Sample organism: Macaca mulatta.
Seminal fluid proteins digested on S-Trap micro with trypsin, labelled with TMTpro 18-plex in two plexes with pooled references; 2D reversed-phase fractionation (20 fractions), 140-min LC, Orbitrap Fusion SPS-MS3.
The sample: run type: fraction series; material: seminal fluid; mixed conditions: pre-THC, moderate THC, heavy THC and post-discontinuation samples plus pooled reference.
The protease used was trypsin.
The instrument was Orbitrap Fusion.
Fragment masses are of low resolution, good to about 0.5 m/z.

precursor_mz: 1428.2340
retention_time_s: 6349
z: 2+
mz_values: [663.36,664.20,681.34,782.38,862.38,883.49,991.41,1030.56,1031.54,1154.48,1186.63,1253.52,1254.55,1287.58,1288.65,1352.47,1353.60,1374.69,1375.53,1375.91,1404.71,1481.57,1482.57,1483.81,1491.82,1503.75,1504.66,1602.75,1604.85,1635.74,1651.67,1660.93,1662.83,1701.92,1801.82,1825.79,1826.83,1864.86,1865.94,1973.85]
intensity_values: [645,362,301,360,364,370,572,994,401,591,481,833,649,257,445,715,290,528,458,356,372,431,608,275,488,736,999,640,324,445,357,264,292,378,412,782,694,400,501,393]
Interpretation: (tmtpro)-WGDAGAEYVVESTGVFTTTEK(tmtpro)
P(correct): 0.98
Runners-up: none in contention
Molecular formula: C116[13C]14H197N25[15N]4O42; Theoretical neutral mass: 2854.4522 Da; Error: +0.4 ppm; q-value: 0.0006
Matched peaks: 663.36 b3, 664.20 b3 13C, 681.34 y3, 782.38 y4, 862.38 b6, 883.49 y5, 991.41 b7, 1030.56 y6, 1031.54 y6 13C, 1154.48 b8, 1186.63 y8, 1253.52 b9, 1254.55 b9 13C, 1287.58 y9, 1352.47 b10, 1353.60 b10 13C, 1374.69 y10, 1375.53 y10 13C, 1481.57 b11, 1503.75 y11, 1602.75 y12, 1701.92 y13, 1825.79 b15, 1826.83 b15 13C, 1864.86 y14, 1865.94 y14 13C